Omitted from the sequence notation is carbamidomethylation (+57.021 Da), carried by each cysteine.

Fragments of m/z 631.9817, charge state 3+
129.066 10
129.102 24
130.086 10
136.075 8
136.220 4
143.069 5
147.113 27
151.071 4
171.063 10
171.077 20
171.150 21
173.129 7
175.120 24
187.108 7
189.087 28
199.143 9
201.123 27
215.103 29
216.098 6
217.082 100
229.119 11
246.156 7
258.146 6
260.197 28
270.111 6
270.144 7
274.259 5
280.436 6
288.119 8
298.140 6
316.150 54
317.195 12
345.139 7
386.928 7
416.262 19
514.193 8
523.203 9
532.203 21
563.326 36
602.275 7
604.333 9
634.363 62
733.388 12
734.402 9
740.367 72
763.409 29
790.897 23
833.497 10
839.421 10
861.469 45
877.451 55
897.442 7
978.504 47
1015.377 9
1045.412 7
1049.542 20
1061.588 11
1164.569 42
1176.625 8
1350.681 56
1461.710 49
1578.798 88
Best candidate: TDVVESSDSIKETNELK
Match confidence: confident
Not ruled out: none close
Modifications: none
Formula: C78H132N20O34
Theoretical neutral mass: 1892.9215 Da
Precursor mass error: +0.9 ppm
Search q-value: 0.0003
Source protein: Venom dipeptidyl peptidase 4 (LOC113501552, A0A7E5WD01)
Residues: 379-395
Annotation:
mz,ion
147.113,y1
260.197,y2
604.333,y5
861.469,y7
1061.588,y9
1176.625,y10
1350.681,y12
740.367,y13(2+)
1578.798,y14
839.421,y15(2+)
217.082,b2
316.150,b3
129.102,y1-H2O
130.086,y1-NH3
1461.710,y13-H2O
298.140,b3-H2O
189.087,a2
171.150,int VV-CO
173.129,int SI-CO
187.108,int DV-CO
199.143,int VV
201.123,int SI
215.103,int DV
216.098,int TN
229.119,int VE
258.146,int KE
345.139,int ETN

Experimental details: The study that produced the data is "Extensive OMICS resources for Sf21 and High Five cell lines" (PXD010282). Species listed for the study: Spodoptera frugiperda and Trichoplusia ni. Conditions of this sample: strain: High Five; material: cells; extract: tryptic peptides, high pH reversed-phase prefractionated; method: MaxQuant Andromeda peak list, HCD FTMS. The peptides result from digestion with trypsin. Fragment peaks have been charge-reduced to 1+ wherever their charge could be determined.